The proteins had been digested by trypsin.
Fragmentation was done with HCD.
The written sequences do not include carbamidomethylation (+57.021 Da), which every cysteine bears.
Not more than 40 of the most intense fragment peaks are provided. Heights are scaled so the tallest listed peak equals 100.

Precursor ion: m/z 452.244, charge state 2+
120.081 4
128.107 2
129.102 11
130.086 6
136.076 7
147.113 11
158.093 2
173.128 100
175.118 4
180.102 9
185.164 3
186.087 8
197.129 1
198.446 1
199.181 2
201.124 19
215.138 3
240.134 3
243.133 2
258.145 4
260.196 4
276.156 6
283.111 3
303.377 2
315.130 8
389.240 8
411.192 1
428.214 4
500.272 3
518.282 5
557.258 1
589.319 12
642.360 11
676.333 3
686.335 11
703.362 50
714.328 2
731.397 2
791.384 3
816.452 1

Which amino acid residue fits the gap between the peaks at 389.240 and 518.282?
Difference 129.042, in line with glutamate (E) (residue mass 129.043).

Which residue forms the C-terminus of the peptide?
Lysine, written K.

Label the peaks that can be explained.
129.102 y1-18, 130.086 y1-17, 147.113 y1, 158.093 int. NA-28, 173.128 a2, 186.087 int. NA, 201.124 b2, 215.138 int. EL-28, 243.133 int. EL, 258.145 y2-18, 276.156 y2, 315.130 int. NAE, 389.240 y3, 428.214 int. LNAE, 500.272 y4-18, 518.282 y4, 589.319 y5, 686.335 y6-17, 703.362 y6, 816.452 y7

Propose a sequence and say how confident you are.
{"SLNAELEK": 0.99}

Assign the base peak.
At m/z 173.128 the ion is a2, which denotes the first 2 residues (SL), charge 1+, minus CO.